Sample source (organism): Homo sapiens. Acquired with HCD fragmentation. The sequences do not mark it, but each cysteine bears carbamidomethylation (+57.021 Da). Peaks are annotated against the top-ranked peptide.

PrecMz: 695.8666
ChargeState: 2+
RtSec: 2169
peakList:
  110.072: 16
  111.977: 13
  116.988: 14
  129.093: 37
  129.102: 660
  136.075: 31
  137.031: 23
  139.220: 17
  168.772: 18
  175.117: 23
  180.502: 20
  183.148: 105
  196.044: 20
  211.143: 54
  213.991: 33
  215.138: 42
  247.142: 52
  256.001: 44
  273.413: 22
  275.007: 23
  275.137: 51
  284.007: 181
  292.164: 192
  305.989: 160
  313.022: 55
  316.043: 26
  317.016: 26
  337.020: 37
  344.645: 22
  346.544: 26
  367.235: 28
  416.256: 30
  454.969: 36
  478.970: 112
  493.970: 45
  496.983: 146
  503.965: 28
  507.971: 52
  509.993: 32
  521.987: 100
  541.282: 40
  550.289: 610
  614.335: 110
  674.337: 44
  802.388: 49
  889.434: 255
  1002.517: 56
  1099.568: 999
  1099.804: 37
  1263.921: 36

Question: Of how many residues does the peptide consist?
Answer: 11 residues long.

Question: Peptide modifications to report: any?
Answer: None.

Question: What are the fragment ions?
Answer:
| m/z | ion |
|---|---|
| 136.075 | immonium Y |
| 175.117 | y1 |
| 183.148 | int PL-CO |
| 211.143 | int PL |
| 275.137 | b2-NH3 |
| 292.164 | b2 |
| 416.256 | y3 |
| 541.282 | y9-H2O(2+) |
| 550.289 | y9(2+) |
| 614.335 | y10(2+) |
| 674.337 | y5 |
| 889.434 | y7 |
| 1002.517 | y8 |
| 1099.568 | y9 |

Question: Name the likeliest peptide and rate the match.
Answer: YKPLSQEELQR - 99%

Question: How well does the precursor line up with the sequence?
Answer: Error -4.7 ppm vs. calculated m/z 695.8699.

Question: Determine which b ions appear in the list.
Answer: b2.

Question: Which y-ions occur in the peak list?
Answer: y1, y3, y5, y7, y8, y9 and y10.